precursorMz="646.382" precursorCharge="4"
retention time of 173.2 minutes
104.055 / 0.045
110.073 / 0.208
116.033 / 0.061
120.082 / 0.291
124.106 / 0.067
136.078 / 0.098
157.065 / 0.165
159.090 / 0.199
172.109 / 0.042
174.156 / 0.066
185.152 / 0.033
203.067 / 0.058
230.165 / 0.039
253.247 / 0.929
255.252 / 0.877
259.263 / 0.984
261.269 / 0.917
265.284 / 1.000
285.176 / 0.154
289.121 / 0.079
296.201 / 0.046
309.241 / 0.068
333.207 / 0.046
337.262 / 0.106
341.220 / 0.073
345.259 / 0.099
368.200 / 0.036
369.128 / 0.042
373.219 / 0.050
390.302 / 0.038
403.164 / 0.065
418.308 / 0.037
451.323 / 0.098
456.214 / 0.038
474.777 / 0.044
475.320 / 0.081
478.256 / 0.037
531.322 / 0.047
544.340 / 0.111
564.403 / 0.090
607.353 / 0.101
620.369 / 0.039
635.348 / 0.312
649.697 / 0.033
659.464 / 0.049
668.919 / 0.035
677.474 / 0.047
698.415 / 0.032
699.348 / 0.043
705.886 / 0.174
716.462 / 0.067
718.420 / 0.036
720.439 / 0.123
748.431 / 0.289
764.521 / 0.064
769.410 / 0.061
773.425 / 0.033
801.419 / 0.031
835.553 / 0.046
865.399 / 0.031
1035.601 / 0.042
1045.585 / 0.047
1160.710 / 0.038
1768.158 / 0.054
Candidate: (+304.21)-IGC(+57.02)LLSGGLDSSLVAASLLK(+304.21)
Match probability: 0.90
Competing matches: none
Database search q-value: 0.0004; Organism: Cricetulus griseus; Residues the ladder does not order: I1-G2, L5-A15, S17-L18
Peak identities: 390.302 [a1] | 451.323 [y1] | 475.320 [b2] | 564.403 [y2] | 607.353 [a3] | 635.348 [b3] | 720.439 [a4] | 748.431 [b4] | 764.521 [y4] | 835.553 [y5] | 1045.585 [y18-18^2]

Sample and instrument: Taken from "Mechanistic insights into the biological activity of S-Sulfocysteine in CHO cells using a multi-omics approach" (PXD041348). Species sampled: Cricetulus griseus. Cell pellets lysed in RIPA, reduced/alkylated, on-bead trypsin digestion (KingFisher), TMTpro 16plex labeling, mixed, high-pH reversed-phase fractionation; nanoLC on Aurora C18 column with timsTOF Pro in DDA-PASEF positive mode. Experimental condition: run type: fraction series; strain: CHO-K1 GS; material: cells; extract: tryptic peptides, high pH reversed-phase fraction; fraction: fraction 4. enzyme=trypsin. Spectra were acquired on timsTOF Pro.